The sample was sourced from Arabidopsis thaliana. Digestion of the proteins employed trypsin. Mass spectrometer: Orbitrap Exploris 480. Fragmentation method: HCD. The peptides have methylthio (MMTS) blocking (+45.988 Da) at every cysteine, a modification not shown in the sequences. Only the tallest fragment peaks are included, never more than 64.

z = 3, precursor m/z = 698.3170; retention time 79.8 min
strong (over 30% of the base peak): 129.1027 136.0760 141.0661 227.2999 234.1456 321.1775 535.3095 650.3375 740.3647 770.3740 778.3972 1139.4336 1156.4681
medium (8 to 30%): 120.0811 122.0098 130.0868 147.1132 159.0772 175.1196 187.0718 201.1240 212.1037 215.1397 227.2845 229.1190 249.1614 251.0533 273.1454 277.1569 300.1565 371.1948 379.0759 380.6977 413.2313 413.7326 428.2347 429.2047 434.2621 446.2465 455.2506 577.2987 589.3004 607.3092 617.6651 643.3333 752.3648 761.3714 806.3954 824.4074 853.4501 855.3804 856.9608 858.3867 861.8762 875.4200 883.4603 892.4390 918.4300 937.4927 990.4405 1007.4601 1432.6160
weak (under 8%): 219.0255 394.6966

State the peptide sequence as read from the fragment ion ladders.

The 3+ precursor ion, m/z 698.3170, has neutral mass 2091.929 Da.

y series, read from the C-terminus, beginning at water plus a proton (19.018):
y1 147.1132: +128.0954 = K
y2 234.1456: +87.0324 = S
y3 321.1775: +87.0319 = S
y4 434.2621: +113.0846 = L/I
y5 535.3095: +101.0474 = T
y6 650.3375: +115.0280 = D
y7 778.3972: +128.0597 = Q
y8 892.4390: +114.0418 = N
y9 1007.4601: +115.0211 = D
y10 1156.4681: +149.0080 = C(+45.99)
y12 1432.6160: +276.1479 = a gap, perhaps L/I + Y
Subtract the last y ion from the whole peptide (MH+): 660.32 = a stretch of undetermined residues

b series read N-terminus first; origin at a proton (1.007):
b? 187.0718: +186.0645 = a gap, perhaps W, or A + D, or E + G
b? 300.1565: +113.0847 = L/I
b? 371.1948: +71.0383 = A
b? 824.4074: +453.2126 = a stretch of undetermined residues
b? 937.4927: +113.0853 = L/I

Joining the ladders at b 371.1948 and y 1432.6160: 290.13 = K(+162.05)
Joining the ladders at b 824.4074 and y 1432.6160: 163.08 = Y

So far the sequence reads [186.0645 Da]LAK(+162.05)YLCDNQDTLSSK, with masses in place of the unread parts. Read L as L or I.

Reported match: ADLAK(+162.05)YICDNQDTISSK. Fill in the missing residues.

- AD: calculated 186.064, observed 186.0645
Peptide mass: 2091.934 Da (calculated).

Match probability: 90%
Explained peaks: 129.1027 y1-H2O | 130.0868 y1-NH3 | 136.0760 Y immonium | 147.1132 y1 | 159.0772 a2 | 187.0718 b2 | 201.1240 internal IS | 215.1397 internal TI | 229.1190 internal DL | 234.1456 y2 | 249.1614 internal YI-CO | 277.1569 internal YI | 300.1565 b3 | 321.1775 y3 | 371.1948 b4 | 379.0759 internal CDN | 380.6977 y7-H2O²⁺ | 434.2621 y4 | 535.3095 y5 | 643.3333 b5-H2O | 650.3375 y6 | 761.3714 y7-NH3 | 778.3972 y7 | 806.3954 b6-H2O | 824.4074 b6 | 861.8762 y13²⁺ | 875.4200 y8-NH3 | 892.4390 y8 | 937.4927 b7 | 990.4405 y9-NH3 | 1007.4601 y9 | 1139.4336 y10-NH3 | 1156.4681 y10 | 1432.6160 y12